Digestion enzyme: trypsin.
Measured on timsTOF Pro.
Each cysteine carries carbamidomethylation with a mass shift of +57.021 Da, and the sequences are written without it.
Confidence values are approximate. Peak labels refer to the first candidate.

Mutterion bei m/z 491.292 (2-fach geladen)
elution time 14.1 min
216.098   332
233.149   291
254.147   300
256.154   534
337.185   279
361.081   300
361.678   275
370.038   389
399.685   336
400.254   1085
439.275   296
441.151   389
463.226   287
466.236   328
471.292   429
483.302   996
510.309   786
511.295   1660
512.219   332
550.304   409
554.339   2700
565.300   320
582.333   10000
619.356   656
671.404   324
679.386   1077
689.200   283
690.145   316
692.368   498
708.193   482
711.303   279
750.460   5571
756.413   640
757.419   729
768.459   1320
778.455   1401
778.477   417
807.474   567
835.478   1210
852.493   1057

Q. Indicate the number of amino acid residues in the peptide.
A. 10 residues long.

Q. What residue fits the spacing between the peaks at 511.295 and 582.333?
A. The difference is 71.038, which corresponds to alanine (A), residue mass 71.037.

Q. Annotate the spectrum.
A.
| m/z | ion |
|---|---|
| 400.254 | y4 |
| 471.292 | y5 |
| 671.404 | y7 |
| 768.459 | y8 |
| 511.295 | b5 |
| 256.154 | b5^2+ |
| 582.333 | b6 |
| 679.386 | b7 |
| 778.455 | b8 |
| 835.478 | b9 |
| 483.302 | a5 |
| 554.339 | a6 |
| 750.460 | a8 |
| 254.147 | PVG internal |

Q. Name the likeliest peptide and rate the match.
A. GRPTVAPVGK
Confidence in the match: near certain, 99%
Not ruled out: none

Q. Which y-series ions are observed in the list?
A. y4, y5, y7 and y8.